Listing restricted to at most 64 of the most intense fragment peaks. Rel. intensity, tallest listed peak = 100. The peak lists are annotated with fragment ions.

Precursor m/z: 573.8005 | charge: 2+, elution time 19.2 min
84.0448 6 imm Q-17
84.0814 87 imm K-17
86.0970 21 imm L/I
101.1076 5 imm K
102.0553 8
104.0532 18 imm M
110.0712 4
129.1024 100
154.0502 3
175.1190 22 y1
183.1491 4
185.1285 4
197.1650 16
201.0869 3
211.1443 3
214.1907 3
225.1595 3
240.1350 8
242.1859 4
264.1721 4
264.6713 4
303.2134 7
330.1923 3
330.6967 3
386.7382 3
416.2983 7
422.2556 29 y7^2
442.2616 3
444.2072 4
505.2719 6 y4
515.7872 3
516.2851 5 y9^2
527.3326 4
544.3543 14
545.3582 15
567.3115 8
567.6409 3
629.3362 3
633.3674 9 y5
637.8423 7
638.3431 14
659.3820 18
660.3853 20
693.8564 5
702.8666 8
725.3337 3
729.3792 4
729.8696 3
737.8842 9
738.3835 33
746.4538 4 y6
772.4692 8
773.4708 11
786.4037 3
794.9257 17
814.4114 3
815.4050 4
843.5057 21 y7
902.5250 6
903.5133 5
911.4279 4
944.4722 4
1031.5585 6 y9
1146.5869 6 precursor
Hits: {"DGMPLKQTTR": "99%"}
Modified residues: none
Backbone bonds with an ion: 6 of 9
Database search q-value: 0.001
Order taken from the database: G2-M3, Q7-T9

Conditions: Sample species: Mus musculus. The protein sample was treated with trypsin for digestion. Measured on Q Exactive HF (HCD).